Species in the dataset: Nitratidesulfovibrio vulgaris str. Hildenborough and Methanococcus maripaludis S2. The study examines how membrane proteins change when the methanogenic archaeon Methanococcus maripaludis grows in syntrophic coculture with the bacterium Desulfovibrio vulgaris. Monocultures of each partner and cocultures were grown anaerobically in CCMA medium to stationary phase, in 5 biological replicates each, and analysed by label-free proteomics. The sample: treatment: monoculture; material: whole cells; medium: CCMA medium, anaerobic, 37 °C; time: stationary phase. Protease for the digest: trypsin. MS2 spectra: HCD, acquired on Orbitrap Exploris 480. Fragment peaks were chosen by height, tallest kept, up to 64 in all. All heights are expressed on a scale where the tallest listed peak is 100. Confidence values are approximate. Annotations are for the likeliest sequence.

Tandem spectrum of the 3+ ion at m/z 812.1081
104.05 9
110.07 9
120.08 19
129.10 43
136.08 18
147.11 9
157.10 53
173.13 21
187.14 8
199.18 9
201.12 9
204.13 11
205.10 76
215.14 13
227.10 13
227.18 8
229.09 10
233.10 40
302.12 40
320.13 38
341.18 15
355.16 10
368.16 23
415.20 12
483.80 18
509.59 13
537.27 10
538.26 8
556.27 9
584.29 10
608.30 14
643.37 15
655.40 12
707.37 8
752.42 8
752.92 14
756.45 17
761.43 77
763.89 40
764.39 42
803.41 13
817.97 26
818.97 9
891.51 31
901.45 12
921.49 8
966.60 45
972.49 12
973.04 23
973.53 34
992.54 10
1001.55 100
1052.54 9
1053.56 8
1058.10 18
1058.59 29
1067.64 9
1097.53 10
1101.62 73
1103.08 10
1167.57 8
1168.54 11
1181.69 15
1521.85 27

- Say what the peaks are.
  147.11 [y1 +K] | 643.37 [y5] | 756.45 [y6 +I] | 966.60 [y8 +PI] | 483.80 [y8 2+] | 1067.64 [y9 +T] | 1181.69 [y10 +N] | 655.40 [y11 2+ +K] | 1521.85 [y13 +PD] | 761.43 [y13 2+] | 817.97 [y14 2+ +L] | 891.51 [y15 2+ +F] | 973.04 [y16 2+ +Y] | 1001.55 [y17 2+ +G] | 1058.10 [y18 2+ +I] | 1101.62 [y19 2+ +S] | 233.10 [b2 +TM] | 320.13 [b3 +S] | 129.10 [y1-H2O] | 752.42 [y13-H2O 2+] | 752.92 [y13-NH3 2+] | 992.54 [y17-H2O 2+] | 302.12 [b3-H2O] | 415.20 [b4-H2O] | 205.10 [a2] | 173.13 [int(SI-CO)] | 199.18 [int(II-CO)] | 201.12 [int(SI)] | 227.18 [int(II)] | 341.18 [int(PDK)] | 368.16 [int(GYF)] | 556.27 [int(PDKNT)] | 104.05 [immonium M] | 120.08 [immonium F] | 136.08 [immonium Y]

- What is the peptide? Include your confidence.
  TMSIGYFLPDKNTPIIWRGPK
How sure: 0.99
Likely interfering peptide: AEEDVYKTGDSVLISIPEQSIAGHVAFGEGK, charge 4, m/z 812.41; its peaks: 204.13 [y2] | 537.27 [y5] | 608.30 [y6] | 901.45 [y9] | 972.49 [y10]